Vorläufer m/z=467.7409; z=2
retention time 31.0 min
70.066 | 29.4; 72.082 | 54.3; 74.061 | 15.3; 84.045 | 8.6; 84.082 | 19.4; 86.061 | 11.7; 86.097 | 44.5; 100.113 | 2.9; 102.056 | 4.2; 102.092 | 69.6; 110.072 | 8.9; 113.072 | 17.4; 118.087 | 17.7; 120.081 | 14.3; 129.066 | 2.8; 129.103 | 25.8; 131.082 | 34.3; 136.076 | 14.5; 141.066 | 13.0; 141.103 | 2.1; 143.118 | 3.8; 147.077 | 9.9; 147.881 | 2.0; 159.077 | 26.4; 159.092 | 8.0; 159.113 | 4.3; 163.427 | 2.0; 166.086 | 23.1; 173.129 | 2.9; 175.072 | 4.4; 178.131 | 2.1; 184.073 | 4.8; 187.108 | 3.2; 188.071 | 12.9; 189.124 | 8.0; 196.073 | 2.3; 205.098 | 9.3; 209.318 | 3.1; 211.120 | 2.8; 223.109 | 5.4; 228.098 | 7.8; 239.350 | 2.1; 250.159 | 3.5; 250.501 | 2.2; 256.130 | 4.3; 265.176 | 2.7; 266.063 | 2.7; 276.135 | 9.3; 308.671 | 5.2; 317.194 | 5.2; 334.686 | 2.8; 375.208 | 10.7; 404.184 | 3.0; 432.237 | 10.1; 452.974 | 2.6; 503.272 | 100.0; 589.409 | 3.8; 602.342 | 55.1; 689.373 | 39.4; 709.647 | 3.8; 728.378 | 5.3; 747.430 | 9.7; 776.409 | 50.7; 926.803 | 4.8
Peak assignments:
503.272  y4
602.342  y5
72.082  immonium V
776.409  y7
689.373  y6
131.082  a2
159.077  b2
74.061  immonium T
141.066  b2-18
432.237  y3
147.077  internal-SS-28
276.135  y2
205.098  y1
159.092  immonium W
228.098  b3-18
175.072  internal-SS
159.113  internal-SV-28
187.108  internal-SV
Interpretation: GTSSVARAW
Estimated confidence: very high
Mods: none
Elemental formula: C40H63N13O13
Theoretical neutral mass: 933.4668 Da
Backbone bonds with an ion: 7 of 8
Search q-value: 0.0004
Residues the ladder does not order: G1-T2

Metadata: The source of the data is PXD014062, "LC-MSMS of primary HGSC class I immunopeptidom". The biological source of the sample is Homo sapiens. The sample: material: ovarian tumor tissue; clinical group: high-grade serous ovarian carcinoma; extract: MHC class I immunoprecipitated peptides (W6/32). Protease digestion: not performed. The peptides were measured on Q Exactive HF.